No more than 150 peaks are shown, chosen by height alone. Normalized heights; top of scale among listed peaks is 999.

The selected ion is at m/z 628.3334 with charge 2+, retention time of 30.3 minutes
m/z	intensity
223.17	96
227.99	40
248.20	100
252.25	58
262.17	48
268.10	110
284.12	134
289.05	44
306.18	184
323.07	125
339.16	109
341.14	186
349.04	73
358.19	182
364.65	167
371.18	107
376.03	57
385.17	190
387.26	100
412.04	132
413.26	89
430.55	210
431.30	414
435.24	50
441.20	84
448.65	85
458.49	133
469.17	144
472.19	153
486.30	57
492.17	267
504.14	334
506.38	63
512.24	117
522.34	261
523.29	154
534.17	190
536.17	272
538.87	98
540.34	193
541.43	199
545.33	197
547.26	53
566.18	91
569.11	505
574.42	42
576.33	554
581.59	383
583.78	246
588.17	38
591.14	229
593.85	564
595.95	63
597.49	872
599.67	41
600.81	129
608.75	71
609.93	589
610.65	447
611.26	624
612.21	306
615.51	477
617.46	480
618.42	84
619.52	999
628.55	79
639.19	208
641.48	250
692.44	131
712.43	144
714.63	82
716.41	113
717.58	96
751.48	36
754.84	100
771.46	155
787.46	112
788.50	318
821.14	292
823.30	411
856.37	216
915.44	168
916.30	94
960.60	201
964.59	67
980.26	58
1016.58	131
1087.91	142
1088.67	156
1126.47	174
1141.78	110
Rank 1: PAATQAVLQNDK, probability 0.99
Calculated mass: 1254.6568 Da | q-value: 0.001 | Protein: Bacilliredoxin BrxA (brxA, P54170) | Protein's organism: Bacillus subtilis | Observed mass: 1254.652 Da
Peak assignments:
  619.52 parent-H2O++
  617.46 y5+
  504.14 y4+
  522.34 b6-H2O+
  639.19 b7+
  540.34 b6+
  341.14 b4+
  358.19 y3-H2O+
  915.44 y8+
  469.17 b5+
  458.49 y8++
  1016.58 y9+
  323.07 b4-H2O+
  716.41 y6+
  787.46 y7+
  916.30 y8+ iso1
  441.20 a5+
  618.42 y5+ iso1
  376.03 y3+
  486.30 y4-H2O+
  262.17 y2+

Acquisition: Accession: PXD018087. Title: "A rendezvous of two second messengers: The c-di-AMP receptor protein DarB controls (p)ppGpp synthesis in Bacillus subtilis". Sample species: Bacillus subtilis subsp. subtilis str. 168. Sample details: strain: 168; material: affinity pull-down eluate; extract: SDS-PAGE gel band, in-gel trypsin digest. Proteolytic enzyme: trypsin. The fragmentation method was CID. The fragment scans are low resolution (about ±0.5 m/z).